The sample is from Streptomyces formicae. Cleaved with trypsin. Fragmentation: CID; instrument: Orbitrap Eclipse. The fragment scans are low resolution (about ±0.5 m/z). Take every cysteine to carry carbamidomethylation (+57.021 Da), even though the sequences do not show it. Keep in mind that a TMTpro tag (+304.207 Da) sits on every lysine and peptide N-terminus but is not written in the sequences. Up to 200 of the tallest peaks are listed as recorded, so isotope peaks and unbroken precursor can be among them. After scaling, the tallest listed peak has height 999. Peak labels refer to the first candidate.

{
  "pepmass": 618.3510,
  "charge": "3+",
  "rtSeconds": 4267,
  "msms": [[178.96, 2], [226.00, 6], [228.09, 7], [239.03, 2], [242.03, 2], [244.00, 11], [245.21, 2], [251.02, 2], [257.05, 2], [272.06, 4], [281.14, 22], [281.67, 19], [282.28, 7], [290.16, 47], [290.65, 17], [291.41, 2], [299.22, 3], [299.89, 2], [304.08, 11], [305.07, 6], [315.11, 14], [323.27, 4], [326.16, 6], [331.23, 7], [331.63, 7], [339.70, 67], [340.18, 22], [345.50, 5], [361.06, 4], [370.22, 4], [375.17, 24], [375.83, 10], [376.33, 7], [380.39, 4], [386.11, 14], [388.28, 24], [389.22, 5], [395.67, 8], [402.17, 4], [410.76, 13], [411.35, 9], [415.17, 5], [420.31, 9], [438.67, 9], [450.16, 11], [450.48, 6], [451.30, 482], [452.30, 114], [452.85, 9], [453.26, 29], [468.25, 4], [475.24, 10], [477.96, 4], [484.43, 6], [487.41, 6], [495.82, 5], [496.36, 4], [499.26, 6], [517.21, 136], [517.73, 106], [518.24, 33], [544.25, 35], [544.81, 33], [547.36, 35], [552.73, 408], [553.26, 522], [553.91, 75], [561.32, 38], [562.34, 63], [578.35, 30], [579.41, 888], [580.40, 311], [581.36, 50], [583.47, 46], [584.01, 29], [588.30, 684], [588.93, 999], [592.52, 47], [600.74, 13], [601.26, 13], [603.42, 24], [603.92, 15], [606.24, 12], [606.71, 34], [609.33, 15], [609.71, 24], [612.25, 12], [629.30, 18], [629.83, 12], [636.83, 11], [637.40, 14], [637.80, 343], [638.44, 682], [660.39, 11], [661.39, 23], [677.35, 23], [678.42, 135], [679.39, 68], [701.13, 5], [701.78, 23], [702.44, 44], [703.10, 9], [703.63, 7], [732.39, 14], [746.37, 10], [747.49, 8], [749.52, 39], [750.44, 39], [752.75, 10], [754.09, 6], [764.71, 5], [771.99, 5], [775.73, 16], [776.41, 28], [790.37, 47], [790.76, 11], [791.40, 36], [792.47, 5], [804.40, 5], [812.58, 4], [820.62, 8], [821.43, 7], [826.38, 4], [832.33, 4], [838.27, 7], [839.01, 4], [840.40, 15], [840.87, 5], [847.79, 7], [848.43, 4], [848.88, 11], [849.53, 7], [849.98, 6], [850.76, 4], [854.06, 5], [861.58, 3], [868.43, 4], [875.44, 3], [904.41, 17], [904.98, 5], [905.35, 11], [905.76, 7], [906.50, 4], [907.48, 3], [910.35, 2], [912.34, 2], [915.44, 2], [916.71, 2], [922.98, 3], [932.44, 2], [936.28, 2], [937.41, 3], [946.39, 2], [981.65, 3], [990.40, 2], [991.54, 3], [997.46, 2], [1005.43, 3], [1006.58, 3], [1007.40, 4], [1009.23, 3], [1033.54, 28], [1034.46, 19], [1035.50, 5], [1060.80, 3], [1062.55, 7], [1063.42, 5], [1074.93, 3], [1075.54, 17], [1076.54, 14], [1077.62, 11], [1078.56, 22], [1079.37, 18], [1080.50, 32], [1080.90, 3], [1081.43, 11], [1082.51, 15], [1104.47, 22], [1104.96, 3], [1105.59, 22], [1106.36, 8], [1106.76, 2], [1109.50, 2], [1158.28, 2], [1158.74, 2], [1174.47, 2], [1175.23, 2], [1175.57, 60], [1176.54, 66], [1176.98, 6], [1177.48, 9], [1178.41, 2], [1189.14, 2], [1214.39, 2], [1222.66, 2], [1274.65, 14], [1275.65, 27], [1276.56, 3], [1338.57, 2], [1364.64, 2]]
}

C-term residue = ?
Lysine (K).

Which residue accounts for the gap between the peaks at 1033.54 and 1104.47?
Gap of 70.93 observed, consistent with residue mass 71.04 for alanine (A).

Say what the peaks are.
588.93 = y8^2; 579.41 = y2; 588.30 = b8^2 or b2-H2O; 553.26 = b7^2; 451.30 = y1; 637.80 = b9^2; 580.40 = y2+i; 517.21 = b6^2; 678.42 = y3; 452.30 = y1+i; 679.39 = y3+i; 1176.54 = y8; 562.34 = y2-NH3; 1175.57 = b8; 790.37 = b4; 290.16 = y2^2; 749.52 = y4; 561.32 = y2-H2O; 578.35 = a2; 1033.54 = b6; 661.39 = y3-NH3; 677.35 = b3; 701.78 = b10^2; 1104.47 = b7; 1034.46 = b6+i

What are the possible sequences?
DWALNEAAVQK (secure, 99%)

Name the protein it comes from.
NAD kinase (nadK, A0ABY3WWW8), residues 157 to 167.

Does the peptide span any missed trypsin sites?
Missed sites: 0.

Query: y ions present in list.
y1, y2, y3, y4 and y8.

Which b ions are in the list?
b3, b4, b6, b7, b8, b9 and b10.